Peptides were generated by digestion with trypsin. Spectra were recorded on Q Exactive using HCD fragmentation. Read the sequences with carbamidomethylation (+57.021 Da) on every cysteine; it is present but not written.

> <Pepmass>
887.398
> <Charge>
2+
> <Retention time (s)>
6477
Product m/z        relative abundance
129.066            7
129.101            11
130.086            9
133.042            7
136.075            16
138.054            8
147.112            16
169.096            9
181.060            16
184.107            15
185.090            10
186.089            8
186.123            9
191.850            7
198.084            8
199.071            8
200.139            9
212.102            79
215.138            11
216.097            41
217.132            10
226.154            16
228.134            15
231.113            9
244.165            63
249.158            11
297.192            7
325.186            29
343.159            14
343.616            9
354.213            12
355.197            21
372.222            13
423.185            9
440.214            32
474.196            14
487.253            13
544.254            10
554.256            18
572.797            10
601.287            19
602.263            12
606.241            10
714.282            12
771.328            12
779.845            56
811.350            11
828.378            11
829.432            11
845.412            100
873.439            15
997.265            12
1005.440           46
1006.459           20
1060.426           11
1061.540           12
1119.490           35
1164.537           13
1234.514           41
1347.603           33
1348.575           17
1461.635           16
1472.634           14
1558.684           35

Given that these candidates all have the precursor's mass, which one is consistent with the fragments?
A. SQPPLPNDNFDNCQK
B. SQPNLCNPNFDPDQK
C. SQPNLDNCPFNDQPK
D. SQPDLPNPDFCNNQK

Answer C: SQPNLDNCPFNDQPK. Matches (b and y ions) = 6 for A, 8 for B, 14 for C and 5 for D.

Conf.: 0.99
What each peak is: y1 147.112, y2 244.165, y3 372.222, y4 487.253, y5 601.287, y7 845.412, y8 1005.440, y9 1119.490, y10 1234.514, y11 1347.603, y12 1461.635, y13 1558.684, y13++ 779.845, b2 216.097, y1-H2O 129.101, y1-NH3 130.086, y2-H2O 226.154, y3-H2O 354.213, y3-NH3 355.197, y7-NH3 828.378, y13-NH3++ 771.328, b2-H2O 198.084, b2-NH3 199.071, int(PN-CO) 184.107, int(NL-CO) 200.139, int(PN) 212.102, int(NL) 228.134, int(PNL) 325.186, int(NLD) 343.159, int(PNLD) 440.214, int(PFND) 474.196, int(PNLDN) 554.256, int(PNLDNC) 714.282, imm(C(cam)) 133.042